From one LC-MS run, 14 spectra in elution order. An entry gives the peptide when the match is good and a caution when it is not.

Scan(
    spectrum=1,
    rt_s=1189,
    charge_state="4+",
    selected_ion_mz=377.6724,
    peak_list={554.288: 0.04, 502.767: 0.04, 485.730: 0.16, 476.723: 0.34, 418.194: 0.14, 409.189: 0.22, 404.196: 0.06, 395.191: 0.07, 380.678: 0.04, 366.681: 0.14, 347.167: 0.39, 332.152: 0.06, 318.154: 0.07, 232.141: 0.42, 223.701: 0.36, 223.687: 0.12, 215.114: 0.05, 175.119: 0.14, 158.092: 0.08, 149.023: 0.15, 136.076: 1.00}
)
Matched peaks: 232.141: y2; 347.167: y3; 366.681: b6(2+); 175.119: y1; 158.092: y1-NH3; 404.196: y4; 215.114: y2-NH3
Best match: KM[+15.9949]IDDLNEEGDGR, fairly high
Explained intensity: 31%; Source protein: Cation-transporting ATPase (KK1_008685, A0A151TQY8); Residues the ladder does not order: K1-L6, N7-E9

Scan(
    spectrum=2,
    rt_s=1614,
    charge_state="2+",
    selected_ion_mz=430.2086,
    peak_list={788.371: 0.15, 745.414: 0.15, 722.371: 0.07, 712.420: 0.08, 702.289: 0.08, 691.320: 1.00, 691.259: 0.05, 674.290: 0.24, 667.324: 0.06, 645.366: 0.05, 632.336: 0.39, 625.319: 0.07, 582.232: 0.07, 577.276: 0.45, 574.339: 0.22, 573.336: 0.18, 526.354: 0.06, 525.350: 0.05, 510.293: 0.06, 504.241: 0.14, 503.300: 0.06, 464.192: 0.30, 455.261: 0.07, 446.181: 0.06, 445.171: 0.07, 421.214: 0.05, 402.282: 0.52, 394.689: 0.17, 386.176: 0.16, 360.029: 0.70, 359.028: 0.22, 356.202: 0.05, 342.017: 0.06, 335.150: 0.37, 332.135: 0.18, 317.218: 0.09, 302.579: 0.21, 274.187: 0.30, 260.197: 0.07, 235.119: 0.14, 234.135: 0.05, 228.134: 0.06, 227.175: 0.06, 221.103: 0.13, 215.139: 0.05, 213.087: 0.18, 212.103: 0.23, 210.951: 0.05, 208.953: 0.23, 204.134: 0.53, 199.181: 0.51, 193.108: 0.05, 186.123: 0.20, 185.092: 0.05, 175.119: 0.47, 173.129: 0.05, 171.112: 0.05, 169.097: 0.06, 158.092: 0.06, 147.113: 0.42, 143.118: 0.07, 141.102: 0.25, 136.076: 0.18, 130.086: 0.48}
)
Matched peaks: 691.320: y5; 175.119: y1; 577.276: y4; 335.150: y2; 464.192: y3; 141.102: a2; 674.290: y5-NH3; 394.689: y6(2+); 386.176: y6-NH3(2+); 788.371: y6; 169.097: b2; 446.181: y3-H2O; 158.092: y1-NH3
Best match: APNLEC[+57.0215]R, high
Explained intensity: 31%; Source protein: Eukaryotic translation initiation factor 2 subunit alpha (KK1_002724, A0A151SNX2); Residues the ladder does not order: none

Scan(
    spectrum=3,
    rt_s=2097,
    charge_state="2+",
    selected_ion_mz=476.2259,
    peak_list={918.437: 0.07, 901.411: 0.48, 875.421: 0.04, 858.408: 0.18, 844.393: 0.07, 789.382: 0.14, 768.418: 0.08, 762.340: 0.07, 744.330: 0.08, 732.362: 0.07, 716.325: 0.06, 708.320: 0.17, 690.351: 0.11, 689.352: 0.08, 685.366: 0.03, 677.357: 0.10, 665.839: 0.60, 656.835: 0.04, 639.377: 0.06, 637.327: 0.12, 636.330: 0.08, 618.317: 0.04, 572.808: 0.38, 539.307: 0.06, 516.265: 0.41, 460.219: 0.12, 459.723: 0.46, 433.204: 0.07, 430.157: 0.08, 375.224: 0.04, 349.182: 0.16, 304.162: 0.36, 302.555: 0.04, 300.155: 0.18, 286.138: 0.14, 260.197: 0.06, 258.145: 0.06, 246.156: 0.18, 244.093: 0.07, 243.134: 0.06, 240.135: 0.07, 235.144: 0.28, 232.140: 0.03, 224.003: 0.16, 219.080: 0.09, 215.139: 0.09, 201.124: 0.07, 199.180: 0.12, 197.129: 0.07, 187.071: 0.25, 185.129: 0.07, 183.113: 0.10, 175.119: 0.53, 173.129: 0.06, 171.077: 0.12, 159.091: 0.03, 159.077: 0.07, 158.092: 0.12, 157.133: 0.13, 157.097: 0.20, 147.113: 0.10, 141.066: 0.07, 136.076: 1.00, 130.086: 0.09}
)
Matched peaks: nothing assigned
Best match: no reliable match

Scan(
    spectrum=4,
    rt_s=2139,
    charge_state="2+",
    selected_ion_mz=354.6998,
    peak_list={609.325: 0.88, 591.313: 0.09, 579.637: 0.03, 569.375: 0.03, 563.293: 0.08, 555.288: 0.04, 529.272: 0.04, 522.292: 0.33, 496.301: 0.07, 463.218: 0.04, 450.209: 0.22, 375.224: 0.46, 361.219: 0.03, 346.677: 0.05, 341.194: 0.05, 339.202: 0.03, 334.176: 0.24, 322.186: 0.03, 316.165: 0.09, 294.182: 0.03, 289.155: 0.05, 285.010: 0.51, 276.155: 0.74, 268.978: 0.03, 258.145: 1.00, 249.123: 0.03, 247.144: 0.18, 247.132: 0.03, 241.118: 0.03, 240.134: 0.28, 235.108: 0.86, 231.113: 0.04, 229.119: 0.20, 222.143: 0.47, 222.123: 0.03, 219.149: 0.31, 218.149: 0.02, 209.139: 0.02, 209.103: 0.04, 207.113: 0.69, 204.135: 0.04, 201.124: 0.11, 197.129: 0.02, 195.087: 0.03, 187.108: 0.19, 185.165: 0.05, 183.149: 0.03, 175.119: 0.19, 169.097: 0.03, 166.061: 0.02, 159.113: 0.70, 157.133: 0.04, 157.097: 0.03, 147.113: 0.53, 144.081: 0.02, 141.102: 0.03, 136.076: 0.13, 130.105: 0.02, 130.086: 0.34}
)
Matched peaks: nothing assigned
Best match: none found

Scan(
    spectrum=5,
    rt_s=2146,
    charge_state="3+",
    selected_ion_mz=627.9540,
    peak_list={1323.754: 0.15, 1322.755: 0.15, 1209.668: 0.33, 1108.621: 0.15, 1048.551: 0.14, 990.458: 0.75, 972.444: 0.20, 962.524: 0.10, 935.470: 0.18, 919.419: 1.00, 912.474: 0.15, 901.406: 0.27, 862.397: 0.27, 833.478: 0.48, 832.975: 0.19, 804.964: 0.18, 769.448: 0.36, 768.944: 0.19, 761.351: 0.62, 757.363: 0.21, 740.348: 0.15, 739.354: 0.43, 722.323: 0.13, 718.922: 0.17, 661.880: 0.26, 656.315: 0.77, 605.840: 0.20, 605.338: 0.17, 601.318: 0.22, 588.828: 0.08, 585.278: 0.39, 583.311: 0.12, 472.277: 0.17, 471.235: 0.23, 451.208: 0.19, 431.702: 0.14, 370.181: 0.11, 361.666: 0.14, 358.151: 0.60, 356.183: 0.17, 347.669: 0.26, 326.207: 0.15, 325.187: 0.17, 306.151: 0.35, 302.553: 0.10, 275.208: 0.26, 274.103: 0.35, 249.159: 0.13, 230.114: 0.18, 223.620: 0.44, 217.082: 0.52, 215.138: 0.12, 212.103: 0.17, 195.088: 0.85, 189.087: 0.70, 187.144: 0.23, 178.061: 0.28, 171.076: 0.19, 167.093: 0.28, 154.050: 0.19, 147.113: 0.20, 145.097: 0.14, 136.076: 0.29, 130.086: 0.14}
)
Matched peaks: nothing assigned
Best match: not identified

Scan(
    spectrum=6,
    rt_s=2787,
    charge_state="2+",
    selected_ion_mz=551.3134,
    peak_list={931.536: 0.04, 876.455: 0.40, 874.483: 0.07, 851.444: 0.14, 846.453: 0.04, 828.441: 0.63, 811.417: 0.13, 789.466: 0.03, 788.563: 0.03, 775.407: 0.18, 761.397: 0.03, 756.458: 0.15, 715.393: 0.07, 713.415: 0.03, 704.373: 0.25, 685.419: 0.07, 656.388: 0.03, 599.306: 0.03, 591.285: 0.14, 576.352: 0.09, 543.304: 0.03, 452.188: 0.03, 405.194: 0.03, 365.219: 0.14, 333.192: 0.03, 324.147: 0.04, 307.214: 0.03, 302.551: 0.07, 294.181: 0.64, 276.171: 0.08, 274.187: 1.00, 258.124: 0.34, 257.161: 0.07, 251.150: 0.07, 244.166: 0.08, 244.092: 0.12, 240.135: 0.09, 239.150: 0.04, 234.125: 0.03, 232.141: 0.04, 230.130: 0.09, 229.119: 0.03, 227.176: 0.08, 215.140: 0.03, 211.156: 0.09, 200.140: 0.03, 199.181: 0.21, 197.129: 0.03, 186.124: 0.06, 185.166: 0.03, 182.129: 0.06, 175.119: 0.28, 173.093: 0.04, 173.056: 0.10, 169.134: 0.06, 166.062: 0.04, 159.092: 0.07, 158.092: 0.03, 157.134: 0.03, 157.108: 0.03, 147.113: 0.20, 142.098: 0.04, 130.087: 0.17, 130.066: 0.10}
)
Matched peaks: 274.187: y2; 828.441: b7; 175.119: y1; 811.417: b7-NH3; 685.419: a6; 257.161: y2-NH3; 158.092: y1-NH3; 157.108: y1-H2O; 713.415: b6
Best match: RKAPM[+15.9949]IDVR, low

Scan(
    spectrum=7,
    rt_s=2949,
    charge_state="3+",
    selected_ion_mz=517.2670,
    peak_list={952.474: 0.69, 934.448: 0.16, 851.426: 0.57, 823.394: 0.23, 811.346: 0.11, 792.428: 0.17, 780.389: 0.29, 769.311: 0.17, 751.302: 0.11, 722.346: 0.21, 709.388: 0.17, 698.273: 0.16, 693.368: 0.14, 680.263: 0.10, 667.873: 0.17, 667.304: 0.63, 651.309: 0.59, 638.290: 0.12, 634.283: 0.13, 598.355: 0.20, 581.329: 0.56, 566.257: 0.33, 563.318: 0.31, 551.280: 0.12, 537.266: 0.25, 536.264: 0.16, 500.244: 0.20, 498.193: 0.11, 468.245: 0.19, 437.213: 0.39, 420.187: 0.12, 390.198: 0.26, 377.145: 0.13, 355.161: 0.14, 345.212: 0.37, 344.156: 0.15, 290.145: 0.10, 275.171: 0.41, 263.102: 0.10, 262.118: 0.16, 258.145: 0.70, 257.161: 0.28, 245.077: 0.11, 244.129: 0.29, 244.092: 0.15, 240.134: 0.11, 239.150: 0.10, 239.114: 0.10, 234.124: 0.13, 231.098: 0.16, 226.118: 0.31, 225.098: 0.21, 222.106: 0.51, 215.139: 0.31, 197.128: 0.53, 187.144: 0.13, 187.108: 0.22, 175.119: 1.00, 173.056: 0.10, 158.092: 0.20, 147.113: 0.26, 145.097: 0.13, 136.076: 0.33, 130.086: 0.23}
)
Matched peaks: 258.145: y2-NH3; 651.309: y5; 581.329: b5-H2O; 275.171: y2; 215.139: a2; 257.161: y2-H2O; 147.113: y1; 390.198: y3; 537.266: y4; 823.394: y7; 130.086: y1-NH3; 722.346: y6; 468.245: b4-H2O; 709.388: b6-H2O; 377.145: internal NFD; 634.283: y5-NH3
Best match: ELDKLQTANFDQK, high
Explained intensity: 30%; Residues the ladder does not order: E1-Q6
Likely co-fragmented peptide: AGDESHTALTEFDR/3 at m/z 516.90, with 175.119: y1; 244.092: b3; 290.145: y2; 437.213: y3; 566.257: y4; 667.304: y5; 698.273: b7; 769.311: b8; 780.389: y6; 851.426: y7; 952.474: y8

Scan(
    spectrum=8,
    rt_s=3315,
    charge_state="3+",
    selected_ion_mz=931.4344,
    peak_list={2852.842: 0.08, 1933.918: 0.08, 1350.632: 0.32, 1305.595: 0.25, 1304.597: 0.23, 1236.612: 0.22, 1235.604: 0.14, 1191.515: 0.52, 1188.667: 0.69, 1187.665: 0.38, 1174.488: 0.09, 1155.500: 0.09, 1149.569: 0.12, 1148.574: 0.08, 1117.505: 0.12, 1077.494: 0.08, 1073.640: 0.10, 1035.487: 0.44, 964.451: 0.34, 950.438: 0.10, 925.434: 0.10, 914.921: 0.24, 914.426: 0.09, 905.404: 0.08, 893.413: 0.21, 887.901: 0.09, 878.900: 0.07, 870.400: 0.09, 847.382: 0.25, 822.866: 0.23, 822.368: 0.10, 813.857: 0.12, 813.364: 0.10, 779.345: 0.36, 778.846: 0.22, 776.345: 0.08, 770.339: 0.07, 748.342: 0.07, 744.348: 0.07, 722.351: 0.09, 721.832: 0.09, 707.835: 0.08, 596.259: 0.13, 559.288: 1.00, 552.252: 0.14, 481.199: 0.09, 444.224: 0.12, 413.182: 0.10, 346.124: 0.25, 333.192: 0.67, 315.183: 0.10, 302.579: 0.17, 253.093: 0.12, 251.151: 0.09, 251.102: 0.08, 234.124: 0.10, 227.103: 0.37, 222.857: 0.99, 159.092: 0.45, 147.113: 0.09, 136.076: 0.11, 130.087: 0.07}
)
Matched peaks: nothing assigned
Best match: unassigned

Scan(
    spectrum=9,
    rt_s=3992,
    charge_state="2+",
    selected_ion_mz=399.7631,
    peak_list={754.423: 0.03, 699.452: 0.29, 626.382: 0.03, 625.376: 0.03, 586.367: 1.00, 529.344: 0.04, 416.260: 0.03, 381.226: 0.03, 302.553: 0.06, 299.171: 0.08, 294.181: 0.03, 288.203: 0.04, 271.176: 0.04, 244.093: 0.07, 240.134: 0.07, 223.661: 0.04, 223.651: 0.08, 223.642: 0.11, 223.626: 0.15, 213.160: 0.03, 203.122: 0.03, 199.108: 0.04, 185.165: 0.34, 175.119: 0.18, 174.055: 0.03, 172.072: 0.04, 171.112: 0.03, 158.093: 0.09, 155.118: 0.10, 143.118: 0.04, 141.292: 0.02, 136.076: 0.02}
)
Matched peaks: 586.367: y5; 185.165: a2; 699.452: y6; 175.119: y1; 158.093: y1-NH3; 299.171: internal GLQ; 529.344: y4; 288.203: y2; 271.176: y2-NH3; 143.118: internal LG-CO; 213.160: b2; 171.112: internal LG; 416.260: y3
Best match: VLGLQLR, high
Explained intensity: 69%; Source protein: Inactive receptor kinase At1g27190 family (KK1_032231, A0A151RUF7); Residues the ladder does not order: none

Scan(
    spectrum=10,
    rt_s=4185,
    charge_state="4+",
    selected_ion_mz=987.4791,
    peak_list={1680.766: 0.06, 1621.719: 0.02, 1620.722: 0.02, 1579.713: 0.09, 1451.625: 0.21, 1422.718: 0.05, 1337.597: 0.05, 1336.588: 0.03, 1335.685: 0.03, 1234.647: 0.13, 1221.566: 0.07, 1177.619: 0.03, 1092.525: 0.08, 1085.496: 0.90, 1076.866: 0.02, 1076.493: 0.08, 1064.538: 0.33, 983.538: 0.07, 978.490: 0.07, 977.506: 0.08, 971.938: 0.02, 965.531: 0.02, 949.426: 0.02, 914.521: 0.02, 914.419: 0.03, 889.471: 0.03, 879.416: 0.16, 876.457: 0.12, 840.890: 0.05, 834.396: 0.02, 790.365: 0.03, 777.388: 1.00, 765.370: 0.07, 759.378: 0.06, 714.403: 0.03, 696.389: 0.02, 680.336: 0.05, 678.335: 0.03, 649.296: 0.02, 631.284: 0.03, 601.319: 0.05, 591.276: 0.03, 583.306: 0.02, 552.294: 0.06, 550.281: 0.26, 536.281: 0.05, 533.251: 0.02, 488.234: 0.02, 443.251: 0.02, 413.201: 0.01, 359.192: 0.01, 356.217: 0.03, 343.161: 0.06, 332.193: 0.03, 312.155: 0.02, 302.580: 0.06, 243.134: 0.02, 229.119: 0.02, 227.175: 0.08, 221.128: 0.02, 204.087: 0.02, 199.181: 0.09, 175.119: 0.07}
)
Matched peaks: nothing assigned
Best match: unassigned

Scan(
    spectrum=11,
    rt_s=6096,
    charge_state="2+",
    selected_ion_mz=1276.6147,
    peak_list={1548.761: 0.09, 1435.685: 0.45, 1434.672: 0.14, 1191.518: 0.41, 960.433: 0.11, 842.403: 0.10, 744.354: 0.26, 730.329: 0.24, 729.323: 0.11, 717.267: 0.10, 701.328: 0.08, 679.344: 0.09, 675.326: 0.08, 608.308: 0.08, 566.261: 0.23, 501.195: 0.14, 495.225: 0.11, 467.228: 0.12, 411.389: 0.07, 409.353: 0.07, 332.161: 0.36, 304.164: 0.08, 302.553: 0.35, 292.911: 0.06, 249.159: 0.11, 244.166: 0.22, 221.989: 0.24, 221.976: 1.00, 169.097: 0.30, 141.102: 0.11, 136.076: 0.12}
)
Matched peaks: 744.354: y8; 244.166: y2; 1434.672: y14; 136.076: immonium Y; 249.159: a2; 960.433: y10; 842.403: b7; 608.308: b5
Best match: YLPAYYAYLPTLYSEGPSGSDPK, fairly high
Explained intensity: 19%; Source protein: D-glycerate 3-kinase, chloroplastic (KK1_013745, A0A151SU64); Residues the ladder does not order: Y1-Y5, Y6-A7, Y8-L9, P10-Y13, S14-E15, G16-D21, P22-K23

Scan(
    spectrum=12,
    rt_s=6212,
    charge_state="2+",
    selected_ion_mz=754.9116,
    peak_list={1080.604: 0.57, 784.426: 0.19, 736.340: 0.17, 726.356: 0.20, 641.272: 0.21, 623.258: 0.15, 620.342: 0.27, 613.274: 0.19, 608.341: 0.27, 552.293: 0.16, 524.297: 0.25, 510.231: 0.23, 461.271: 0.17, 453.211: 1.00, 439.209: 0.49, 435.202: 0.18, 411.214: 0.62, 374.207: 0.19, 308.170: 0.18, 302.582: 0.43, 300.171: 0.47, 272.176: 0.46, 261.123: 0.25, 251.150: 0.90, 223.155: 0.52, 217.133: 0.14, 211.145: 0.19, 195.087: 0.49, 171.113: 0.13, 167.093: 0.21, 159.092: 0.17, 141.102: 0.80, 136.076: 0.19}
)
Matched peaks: 1080.604: y9; 300.171: b2; 272.176: a2; 620.342: internal PYLVF; 608.341: y5; 136.076: immonium Y; 374.207: internal PYL; 159.092: immonium W; 461.271: y4
Best match: IWEPYLVFVSQK, medium

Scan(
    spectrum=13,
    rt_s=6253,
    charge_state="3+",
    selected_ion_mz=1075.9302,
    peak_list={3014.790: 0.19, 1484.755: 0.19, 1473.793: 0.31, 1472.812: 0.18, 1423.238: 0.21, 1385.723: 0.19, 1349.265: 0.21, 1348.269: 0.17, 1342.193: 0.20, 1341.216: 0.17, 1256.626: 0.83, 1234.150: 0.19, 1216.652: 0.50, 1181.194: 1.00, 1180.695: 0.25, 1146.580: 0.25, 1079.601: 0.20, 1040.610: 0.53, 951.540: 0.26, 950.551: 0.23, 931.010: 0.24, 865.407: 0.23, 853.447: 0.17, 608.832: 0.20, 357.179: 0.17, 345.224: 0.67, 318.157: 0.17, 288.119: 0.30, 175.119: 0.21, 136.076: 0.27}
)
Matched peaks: nothing assigned
Best match: no confident match

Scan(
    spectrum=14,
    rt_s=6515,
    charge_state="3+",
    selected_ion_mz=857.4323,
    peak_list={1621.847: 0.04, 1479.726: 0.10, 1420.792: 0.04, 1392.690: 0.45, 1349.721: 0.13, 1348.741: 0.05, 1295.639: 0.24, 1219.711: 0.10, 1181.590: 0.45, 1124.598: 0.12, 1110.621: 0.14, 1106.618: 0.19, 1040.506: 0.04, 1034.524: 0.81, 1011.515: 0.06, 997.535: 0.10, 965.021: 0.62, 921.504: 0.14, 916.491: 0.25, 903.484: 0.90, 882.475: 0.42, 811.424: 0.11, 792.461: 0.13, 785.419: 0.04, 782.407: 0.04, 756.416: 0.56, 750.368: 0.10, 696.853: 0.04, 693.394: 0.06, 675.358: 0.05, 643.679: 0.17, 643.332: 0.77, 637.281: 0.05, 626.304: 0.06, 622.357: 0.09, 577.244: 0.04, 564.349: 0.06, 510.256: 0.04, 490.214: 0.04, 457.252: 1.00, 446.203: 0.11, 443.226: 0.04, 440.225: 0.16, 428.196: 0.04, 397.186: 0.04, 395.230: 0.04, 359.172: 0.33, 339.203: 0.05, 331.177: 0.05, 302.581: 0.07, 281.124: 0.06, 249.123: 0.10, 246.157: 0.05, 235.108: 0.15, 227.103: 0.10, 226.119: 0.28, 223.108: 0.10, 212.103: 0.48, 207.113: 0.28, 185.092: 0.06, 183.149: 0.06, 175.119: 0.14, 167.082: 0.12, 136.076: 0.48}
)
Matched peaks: 136.076: immonium Y; 882.475: y8; 1349.721: y12; 1124.598: y10; 249.123: a2; 622.357: y6; 1011.515: y9; 675.358: y12(2+); 785.419: y7; 1040.506: b9-H2O
Best match: EFPELNTNLYPQIEPYGTGFLK, fairly high
Explained intensity: 13%; Source protein: Proline iminopeptidase (KK1_029851, A0A151S112); Residues the ladder does not order: E1-Y10, P11-Q12, G17-K22

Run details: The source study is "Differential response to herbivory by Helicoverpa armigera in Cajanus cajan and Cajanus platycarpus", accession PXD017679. Sample organism: Cajanus cajan. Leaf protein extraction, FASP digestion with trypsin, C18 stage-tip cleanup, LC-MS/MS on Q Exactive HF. Conditions of this sample: material: leaf. Proteolysis: trypsin. The instrument in this experiment was Q Exactive HF.